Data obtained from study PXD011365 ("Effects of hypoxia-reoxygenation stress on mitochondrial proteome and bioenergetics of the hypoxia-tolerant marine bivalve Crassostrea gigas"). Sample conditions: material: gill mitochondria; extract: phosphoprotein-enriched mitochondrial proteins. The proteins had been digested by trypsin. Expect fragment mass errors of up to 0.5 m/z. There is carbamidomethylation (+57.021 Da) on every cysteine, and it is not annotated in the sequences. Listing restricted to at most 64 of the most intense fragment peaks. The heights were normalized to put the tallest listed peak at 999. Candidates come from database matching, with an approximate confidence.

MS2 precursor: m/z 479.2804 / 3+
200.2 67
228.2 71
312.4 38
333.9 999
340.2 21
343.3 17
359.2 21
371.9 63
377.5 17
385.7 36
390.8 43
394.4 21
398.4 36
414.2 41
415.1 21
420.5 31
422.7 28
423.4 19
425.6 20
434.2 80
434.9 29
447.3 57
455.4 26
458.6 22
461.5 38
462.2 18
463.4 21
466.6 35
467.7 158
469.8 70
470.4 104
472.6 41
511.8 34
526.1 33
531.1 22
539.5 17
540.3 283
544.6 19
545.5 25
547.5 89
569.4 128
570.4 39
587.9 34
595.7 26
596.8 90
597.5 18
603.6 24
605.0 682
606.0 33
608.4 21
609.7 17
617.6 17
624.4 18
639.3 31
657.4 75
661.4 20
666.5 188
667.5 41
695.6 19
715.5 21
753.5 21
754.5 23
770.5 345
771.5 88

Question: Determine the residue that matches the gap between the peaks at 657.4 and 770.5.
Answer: Delta = 113.1; match: leucine or isoleucine (L/I) (residue mass 113.1).

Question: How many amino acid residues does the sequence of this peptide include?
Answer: Peptide length = 13 residues.

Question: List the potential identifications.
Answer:
- NLDADKIPPLIAR	0.99

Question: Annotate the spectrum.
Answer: 200.2: a2 | 333.9: y6++ | 359.2: y3 | 414.2: b4 | 455.4: y4-NH3 | 511.8: y9++ | 547.5: y10++ | 569.4: y5 | 570.4: y5 iso1 | 605.0: y11++ | 657.4: b6 | 661.4: y12++ | 666.5: y6 | 667.5: y6 iso1 | 770.5: b7 | 771.5: b7 iso1